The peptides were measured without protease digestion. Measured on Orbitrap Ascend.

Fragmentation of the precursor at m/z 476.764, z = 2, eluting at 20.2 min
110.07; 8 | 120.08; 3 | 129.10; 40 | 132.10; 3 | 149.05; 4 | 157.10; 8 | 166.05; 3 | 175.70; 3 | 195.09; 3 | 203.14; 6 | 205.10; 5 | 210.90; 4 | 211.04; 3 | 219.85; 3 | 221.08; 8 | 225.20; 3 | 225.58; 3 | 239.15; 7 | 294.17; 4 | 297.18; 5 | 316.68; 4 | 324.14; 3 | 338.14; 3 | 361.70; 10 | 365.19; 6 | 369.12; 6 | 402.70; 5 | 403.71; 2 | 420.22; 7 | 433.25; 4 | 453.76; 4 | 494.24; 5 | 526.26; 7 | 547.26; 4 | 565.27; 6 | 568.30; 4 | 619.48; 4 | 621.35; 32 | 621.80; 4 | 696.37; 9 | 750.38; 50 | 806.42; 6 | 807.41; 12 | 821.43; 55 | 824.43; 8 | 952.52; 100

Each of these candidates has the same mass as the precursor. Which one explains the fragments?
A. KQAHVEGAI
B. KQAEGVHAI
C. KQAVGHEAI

C, which is KQAVGHEAI.

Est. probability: 99%
Ions assigned:
mz,ion
110.07,imm(H)
129.10,internal-VG-CO
132.10,y1
157.10,internal-VG
195.09,internal-GH
203.14,y2
239.15,b2-H2O
365.19,internal-AVGH
402.70,b8-NH3++
403.71,y8-H2O++
526.26,y5
621.35,b6
696.37,y7
750.38,b7
806.42,y8-H2O
807.41,y8-NH3
821.43,b8
824.43,y8
952.52,precursor